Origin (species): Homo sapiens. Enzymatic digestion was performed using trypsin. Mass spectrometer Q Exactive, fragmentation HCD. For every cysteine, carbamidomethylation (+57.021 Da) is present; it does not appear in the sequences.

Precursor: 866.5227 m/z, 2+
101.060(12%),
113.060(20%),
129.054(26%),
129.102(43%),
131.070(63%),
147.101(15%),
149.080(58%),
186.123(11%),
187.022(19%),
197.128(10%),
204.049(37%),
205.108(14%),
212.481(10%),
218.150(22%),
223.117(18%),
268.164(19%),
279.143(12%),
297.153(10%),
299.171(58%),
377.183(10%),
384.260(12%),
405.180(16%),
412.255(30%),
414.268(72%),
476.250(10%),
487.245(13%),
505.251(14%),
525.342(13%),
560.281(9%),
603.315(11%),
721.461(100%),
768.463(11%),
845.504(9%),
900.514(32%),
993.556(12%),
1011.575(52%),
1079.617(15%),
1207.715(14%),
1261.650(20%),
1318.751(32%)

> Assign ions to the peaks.
218.150 = y2; 414.268 = y4; 721.461 = y7; 1079.617 = y10; 1207.715 = y11; 299.171 = b3; 412.255 = b4; 525.342 = b5; 768.463 = b7; 1011.575 = b9; 1318.751 = b12; 129.102 = y1-18; 993.556 = b9-18; 384.260 = a4; 197.128 = internal-PV; 268.164 = internal-PVA

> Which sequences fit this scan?
1) IANILKDKDPPIPVAK	high

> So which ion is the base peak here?
It is y7 at m/z 721.461: the last 7 residues (PPIPVAK), charge 1+.

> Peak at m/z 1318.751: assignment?
m/z 1318.751 is identified as b12, representing the first 12 residues (IANILKDKDPPI), charge 1+.

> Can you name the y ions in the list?
y2, y4, y7, y10 and y11.

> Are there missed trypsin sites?
Missed sites: 2, after K6 and K8.